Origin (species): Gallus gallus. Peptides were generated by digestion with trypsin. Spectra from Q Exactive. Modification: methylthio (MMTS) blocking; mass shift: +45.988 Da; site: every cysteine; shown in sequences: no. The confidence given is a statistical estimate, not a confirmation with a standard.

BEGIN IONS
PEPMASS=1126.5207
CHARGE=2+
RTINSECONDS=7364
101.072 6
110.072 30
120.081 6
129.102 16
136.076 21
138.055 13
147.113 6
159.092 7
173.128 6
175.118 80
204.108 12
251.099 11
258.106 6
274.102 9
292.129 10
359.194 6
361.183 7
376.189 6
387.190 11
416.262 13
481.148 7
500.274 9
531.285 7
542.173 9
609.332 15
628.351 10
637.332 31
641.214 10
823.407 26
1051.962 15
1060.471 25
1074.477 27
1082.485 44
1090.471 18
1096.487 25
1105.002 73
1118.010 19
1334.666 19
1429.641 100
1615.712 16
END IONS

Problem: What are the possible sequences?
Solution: ASDLLHWPLEAEEDDDIQR
Chance of being right: 0.90

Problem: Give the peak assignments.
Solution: y1 175.12, y3 416.26, y4 531.29, y9 1090.47, y12 1429.64, y13 1615.71, b3 274.10, b4 387.19, b5 500.27, b6 637.33, b7 823.41, y18-NH3++ 1082.49, a4 359.19, a6 609.33, precursor-NH3++ 1118.01, imm Q 101.07, imm H 110.07, imm W 159.09

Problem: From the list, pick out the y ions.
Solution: y1, y3, y4, y9, y12 and y13.